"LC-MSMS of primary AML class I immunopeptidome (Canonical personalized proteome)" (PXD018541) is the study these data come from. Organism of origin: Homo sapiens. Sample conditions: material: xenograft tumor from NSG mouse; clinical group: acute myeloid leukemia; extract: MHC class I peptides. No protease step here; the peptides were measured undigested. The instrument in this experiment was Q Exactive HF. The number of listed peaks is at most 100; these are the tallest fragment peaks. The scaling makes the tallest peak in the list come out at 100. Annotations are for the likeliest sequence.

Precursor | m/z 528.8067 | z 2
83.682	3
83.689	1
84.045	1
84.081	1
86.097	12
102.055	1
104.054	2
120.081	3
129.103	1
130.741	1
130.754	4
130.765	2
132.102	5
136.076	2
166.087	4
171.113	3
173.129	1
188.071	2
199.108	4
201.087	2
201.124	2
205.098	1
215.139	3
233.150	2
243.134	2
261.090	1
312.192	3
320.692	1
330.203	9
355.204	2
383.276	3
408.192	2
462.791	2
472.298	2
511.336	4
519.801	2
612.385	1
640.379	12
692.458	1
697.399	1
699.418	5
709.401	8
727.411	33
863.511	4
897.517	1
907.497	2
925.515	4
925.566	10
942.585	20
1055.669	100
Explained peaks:
| m/z | ion |
|---|---|
| 132.102 | y1 |
| 233.150 | y2 |
| 330.203 | y3 |
| 383.276 | b3 |
| 511.336 | b4 |
| 640.379 | b5 |
| 320.692 | b5++ |
| 727.411 | b6 |
| 925.515 | b8 |
| 215.139 | y2-H2O |
| 312.192 | y3-H2O |
| 709.401 | b6-H2O |
| 355.204 | b6-H2O++ |
| 907.497 | b8-H2O |
| 612.385 | a5 |
| 699.418 | a6 |
| 897.517 | a8 |
| 519.801 | prec-H2O++ |
| 84.045 | E-H2O immonium |
| 86.097 | L/I immonium |
| 102.055 | E immonium |
Peptide call: RLIQESPTL (99%)
Molecular formula: C46H81N13O15
Precursor error: +1.3 ppm
Explained intensity: 38%
Bond coverage: 6 of 8
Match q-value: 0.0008
Species: Homo sapiens
Precursor neutral mass: 1055.599 Da